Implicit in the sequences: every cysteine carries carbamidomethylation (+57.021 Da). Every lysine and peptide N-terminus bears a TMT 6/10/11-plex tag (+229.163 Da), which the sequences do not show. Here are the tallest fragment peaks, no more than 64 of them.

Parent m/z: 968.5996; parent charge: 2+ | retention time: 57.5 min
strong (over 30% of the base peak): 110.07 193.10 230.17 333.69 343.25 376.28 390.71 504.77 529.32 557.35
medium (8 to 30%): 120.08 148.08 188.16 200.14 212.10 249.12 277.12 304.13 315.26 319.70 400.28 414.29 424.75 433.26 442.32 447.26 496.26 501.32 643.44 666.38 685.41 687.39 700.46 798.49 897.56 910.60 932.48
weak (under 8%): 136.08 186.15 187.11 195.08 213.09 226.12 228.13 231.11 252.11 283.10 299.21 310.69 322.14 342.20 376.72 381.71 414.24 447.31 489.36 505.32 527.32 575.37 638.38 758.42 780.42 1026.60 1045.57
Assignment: LVDQLVEPLGPGIK (confidence 0.99)
Modified residues: only the fixed ones | Calculated monoisotopic mass: 1935.1810 Da | Precursor mass error: +1.9 ppm | Share of listed intensity explained: 32% | Bonds covered: 11 of 13 | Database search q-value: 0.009 | Observed mass: 1935.185 Da | Specificity: one end was not made by the enzyme | Stretches of unproven order: P8-L9, P11-G12
Peak assignments: 376.28 y1, 489.36 y2, 643.44 y4, 700.46 y5, 910.60 y7, 343.25 b1, 442.32 b2, 557.35 b3, 685.41 b4, 798.49 b5, 897.56 b6, 1026.60 b7, 315.26 a1, 212.10 GPG internal, 342.20 LVE internal, 230.17 whole tag

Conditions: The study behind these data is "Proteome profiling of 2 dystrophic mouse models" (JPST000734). The sample was obtained from Mus musculus. Sample conditions: strain: C57BL/6 background; material: tibialis anterior muscle; health: mixed: healthy and Duchenne muscular dystrophy models; time: 16 weeks of age; multiplexed genotypes: wild type, mdx, mdx52 (3 mice each); fraction: IEF fraction 43. For digestion, trypsin was used. The measurements used Q Exactive as the mass spectrometer and HCD for fragmentation.